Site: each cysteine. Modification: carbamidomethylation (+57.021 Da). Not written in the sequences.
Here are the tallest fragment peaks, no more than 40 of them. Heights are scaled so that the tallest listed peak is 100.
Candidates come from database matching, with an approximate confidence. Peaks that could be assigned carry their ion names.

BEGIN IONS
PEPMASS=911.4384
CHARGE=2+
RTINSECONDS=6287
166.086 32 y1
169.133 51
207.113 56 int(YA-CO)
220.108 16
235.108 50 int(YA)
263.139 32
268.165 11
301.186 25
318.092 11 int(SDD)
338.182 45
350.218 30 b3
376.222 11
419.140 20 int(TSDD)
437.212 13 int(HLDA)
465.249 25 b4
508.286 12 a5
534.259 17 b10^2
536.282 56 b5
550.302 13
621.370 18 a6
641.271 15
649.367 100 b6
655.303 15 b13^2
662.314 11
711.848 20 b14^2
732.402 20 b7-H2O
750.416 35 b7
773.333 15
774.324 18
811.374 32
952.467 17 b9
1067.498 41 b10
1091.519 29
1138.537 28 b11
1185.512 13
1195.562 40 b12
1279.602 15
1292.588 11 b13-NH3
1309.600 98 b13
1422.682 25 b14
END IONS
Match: VHLDAITSDDAGNIYAF
Conf.: almost certain, 99%
Modified residues: none; Molecular formula: C81H120N20O28; Calculated monoisotopic mass: 1820.8581 Da; Matched intensity: 69%; Backbone bonds with an ion: 12 of 16; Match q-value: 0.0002; Protein: Hemopexin (hpxa, A0A1S3PQV6); Position in protein: 262-278; Measured neutral mass: 1820.862 Da

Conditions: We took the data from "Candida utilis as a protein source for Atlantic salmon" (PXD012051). Sample from Salmo salar. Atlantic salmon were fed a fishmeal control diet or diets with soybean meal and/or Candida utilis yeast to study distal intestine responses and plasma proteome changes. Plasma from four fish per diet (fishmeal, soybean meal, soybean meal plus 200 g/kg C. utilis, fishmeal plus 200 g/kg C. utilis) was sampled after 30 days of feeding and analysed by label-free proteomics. The peptides result from digestion with trypsin. The experiment used Q Exactive as its mass spectrometer.